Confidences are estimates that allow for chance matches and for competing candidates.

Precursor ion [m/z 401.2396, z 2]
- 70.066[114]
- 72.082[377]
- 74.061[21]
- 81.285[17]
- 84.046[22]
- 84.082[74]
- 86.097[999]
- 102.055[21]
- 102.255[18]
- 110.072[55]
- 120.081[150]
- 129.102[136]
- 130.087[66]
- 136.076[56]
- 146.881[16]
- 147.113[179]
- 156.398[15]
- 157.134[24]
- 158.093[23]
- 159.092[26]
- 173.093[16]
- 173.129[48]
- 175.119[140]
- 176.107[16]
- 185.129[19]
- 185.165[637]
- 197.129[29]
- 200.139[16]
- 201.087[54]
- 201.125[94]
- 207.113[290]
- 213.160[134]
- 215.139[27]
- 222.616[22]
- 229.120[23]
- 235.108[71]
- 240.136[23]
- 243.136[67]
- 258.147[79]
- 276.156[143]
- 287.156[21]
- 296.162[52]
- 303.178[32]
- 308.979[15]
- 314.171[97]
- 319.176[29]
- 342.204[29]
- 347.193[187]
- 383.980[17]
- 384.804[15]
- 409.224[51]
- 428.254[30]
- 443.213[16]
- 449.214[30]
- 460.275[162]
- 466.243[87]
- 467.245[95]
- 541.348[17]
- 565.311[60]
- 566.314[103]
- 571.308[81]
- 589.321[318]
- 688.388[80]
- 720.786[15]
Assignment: LVELAEK
Conf.: 0.99
Modifications: none
Calculated mass: 800.4644 Da
Error: +0.3 ppm
Cleavages seen: 6 of 6
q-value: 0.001
Precursor neutral mass: 800.465 Da
Stretches of unproven order: none
What each peak is: 147.113 y1, 276.156 y2, 347.193 y3, 460.275 y4, 589.321 y5, 688.388 y6, 213.160 b2, 342.204 b3, 129.102 y1-H2O, 130.087 y1-NH3, 258.147 y2-H2O, 571.308 y5-H2O, 185.165 a2, 157.134 int LA-CO, 173.093 int AE-CO, 185.129 int LA, 201.087 int AE, 201.125 int VE-CO, 215.139 int EL-CO, 229.120 int VE, 243.136 int EL, 296.162 int ELA-H2O, 314.171 int ELA, 443.213 int ELAE, 72.082 imm V, 84.046 imm E-H2O, 84.082 imm K-NH3, 86.097 imm L/I, 102.055 imm E

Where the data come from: The sample is from Verticillium dahliae JR2. The study characterises the four velvet proteins of the plant-pathogenic fungus Verticillium dahliae (Vel1, Vel2, Vel3, Vos1) in development, secondary metabolism and tomato infection. For the proteomics part, GFP-tagged velvet proteins were affinity-purified from vegetative mycelium with GFP-Trap beads and compared with free GFP and wild-type controls to find interaction partners. Protease: trypsin. The instrument was Q Exactive HF. Fragment m/z values are singly charged equivalents where a charge could be assigned, and as recorded otherwise.